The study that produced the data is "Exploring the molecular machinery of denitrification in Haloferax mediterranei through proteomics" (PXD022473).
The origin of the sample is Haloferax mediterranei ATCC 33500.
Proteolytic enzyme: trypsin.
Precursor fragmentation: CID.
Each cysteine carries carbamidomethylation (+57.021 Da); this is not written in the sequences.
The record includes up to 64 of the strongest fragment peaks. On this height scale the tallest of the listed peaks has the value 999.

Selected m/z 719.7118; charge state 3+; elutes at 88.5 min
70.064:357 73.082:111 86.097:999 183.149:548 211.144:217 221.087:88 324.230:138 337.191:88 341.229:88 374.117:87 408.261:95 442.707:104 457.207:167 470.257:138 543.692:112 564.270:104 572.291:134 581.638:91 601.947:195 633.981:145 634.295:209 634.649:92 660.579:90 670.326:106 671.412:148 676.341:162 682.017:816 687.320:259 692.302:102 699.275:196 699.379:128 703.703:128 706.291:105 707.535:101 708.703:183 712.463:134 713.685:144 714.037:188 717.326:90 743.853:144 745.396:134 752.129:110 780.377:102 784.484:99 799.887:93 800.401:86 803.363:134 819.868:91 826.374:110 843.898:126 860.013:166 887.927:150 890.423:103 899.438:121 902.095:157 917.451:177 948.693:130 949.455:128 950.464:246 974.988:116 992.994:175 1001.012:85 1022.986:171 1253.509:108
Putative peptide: no confident match